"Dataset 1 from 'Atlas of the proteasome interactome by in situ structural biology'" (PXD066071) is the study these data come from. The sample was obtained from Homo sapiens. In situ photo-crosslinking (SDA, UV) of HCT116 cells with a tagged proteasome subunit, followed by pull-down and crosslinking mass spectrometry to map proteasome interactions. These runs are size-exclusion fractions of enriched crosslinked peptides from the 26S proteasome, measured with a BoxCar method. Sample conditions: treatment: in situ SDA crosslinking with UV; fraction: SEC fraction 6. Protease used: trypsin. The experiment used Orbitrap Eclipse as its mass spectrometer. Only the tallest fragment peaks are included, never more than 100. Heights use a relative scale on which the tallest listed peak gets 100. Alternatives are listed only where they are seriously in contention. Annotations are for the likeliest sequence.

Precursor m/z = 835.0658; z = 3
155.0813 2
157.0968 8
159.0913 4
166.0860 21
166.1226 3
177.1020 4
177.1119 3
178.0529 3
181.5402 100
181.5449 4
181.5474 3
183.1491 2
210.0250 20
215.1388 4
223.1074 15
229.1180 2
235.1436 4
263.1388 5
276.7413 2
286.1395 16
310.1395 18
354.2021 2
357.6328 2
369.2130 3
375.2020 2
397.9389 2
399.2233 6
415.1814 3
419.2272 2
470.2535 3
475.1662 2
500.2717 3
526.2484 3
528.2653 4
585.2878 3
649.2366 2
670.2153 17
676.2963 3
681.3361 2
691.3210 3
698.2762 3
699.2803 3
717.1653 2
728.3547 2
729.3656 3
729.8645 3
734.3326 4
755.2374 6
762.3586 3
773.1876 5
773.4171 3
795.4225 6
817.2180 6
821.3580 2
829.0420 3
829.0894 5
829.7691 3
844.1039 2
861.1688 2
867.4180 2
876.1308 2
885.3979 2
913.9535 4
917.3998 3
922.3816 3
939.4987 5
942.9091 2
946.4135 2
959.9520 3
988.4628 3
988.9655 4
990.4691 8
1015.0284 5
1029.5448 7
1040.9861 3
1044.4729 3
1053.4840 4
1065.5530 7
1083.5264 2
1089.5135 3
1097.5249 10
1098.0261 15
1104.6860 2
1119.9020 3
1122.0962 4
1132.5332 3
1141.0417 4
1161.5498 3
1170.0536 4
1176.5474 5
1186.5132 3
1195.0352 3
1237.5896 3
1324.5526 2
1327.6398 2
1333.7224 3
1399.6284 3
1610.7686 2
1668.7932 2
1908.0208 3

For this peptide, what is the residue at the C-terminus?
Phenylalanine, symbol F.

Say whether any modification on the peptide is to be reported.
Modifications to report: none.

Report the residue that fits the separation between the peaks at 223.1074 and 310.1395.
Difference 87.0321, in line with serine (S) (residue mass 87.0320).

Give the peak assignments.
166.09 is y1, 310.14 is y3, 286.14 is b3, 223.11 is y2, 1098.03 is b20 2+ M+1, 1097.52 is b20 2+, 990.47 is y9, 157.10 is b2, 399.22 is b4, 795.42 is b8, 1176.55 is y10, 528.27 is b5, 159.09 is Imm-W, 1141.04 is b21 2+, 988.97 is y18 2+ M+1, 500.27 is a5, 762.36 is y7, 1040.99 is b19 2+, 691.32 is y6, 585.29 is b6, 959.95 is y17 2+, 1132.53 is b21-NH3 2+, 988.46 is y18 2+, 1044.47 is y19-NH3 2+, 1327.64 is b13

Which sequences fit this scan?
{"GVEIEGPLSTETNWDIAHMISGF": "99%"}

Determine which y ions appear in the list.
y1, y2, y3, y6, y7, y9, y10, y17 and y18.

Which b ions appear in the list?
b2, b3, b4, b5, b6, b8, b13, b19, b20 and b21.

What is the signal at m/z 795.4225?
The ion b8 accounts for m/z 795.4225: the first 8 residues (GVEIEGPL), charge 1+.

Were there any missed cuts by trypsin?
It has none.